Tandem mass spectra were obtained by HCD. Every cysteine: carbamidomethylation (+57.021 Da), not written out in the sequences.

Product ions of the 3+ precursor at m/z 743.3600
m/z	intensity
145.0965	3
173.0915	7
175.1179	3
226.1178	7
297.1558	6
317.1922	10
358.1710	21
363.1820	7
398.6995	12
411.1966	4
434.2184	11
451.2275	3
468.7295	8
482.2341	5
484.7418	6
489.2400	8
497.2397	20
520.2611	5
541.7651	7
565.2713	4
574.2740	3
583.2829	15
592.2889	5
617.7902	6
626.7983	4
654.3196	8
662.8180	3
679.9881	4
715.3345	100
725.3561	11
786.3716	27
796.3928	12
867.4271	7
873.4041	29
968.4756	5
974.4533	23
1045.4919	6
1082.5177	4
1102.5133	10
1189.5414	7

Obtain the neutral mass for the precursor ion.
(m/z − 1.00728) × 3 = 2227.058 Da.

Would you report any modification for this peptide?
No, nothing to report.

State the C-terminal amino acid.
Arginine (R).

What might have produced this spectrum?
#1 ATPGAAGGATAAAASGATSAPEGDAAR 0.90

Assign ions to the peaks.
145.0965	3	a2
173.0915	7	b2
175.1179	3	y1
226.1178	7	internal-PGA
297.1558	6	internal-PGAA
317.1922	10	y3
358.1710	21	y7^2
363.1820	7	?
398.6995	12	?
411.1966	4	internal-PGAAGG
434.2184	11	?
451.2275	3	b6-H2O
468.7295	8	?
482.2341	5	?
484.7418	6	?
489.2400	8	y5
497.2397	20	?
520.2611	5	?
541.7651	7	?
565.2713	4	b8-H2O
574.2740	3	?
583.2829	15	b8
592.2889	5	?
617.7902	6	?
626.7983	4	?
654.3196	8	b9
662.8180	3	?
679.9881	4	?
715.3345	100	y7
725.3561	11	?
786.3716	27	y8
796.3928	12	?
867.4271	7	?
873.4041	29	y9
968.4756	5	b13
974.4533	23	y10
1045.4919	6	y11
1082.5177	4	?
1102.5133	10	y12
1189.5414	7	y13

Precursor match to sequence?
Theoretical m/z = 743.3561, thus error = +5.2 ppm.

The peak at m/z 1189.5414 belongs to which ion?
The ion y13 accounts for m/z 1189.5414: the last 13 residues (SGATSAPEGDAAR), charge 1+.

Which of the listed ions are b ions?
b2, b8, b9 and b13.

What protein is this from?
CaM kinase-like vesicle-associated protein (CAMKV, Q8NCB2), residues 346 to 372.